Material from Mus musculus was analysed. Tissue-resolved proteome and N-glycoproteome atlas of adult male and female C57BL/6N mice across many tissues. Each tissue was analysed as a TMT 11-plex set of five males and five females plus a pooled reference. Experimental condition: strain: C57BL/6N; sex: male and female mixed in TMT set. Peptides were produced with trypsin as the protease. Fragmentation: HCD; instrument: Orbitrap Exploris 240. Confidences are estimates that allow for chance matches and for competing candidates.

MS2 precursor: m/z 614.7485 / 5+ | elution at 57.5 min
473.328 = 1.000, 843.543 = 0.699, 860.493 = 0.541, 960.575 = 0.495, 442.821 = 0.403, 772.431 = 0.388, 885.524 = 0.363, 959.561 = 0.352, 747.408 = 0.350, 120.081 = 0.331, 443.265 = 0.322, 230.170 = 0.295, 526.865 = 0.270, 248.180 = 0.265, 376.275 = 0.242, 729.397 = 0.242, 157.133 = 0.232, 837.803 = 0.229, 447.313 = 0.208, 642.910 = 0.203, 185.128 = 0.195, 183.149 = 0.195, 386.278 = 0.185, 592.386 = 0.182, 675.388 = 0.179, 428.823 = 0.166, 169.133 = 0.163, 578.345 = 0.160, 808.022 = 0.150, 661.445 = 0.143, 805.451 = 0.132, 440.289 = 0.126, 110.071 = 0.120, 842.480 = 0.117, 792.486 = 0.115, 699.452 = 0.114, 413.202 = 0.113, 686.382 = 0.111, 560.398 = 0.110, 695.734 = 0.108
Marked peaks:
376.275,y1
473.328,y2
440.289,y5(2+)
578.345,y7(2+)
686.382,y9(2+)
695.734,y13(3+)
772.431,y15(3+)
805.451,y16(3+)
837.803,y17(3+)
185.128,b2
157.133,a2
110.071,imm. H
120.081,imm. F
230.170,intact tag
Candidate: ALVFQPVTELK(+229.16)DQTDFEHRIPK(+229.16)
Confidence: 99%
PTMs: a TMT 6/10/11-plex tag on K11 and a TMT 6/10/11-plex tag on K22
Monoisotopic mass: 3068.7065 Da
Intensity explained: 36%
Backbone bonds with an ion: 10 of 21
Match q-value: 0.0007
Protein's organism: Mus musculus
Measured neutral mass: 3068.706 Da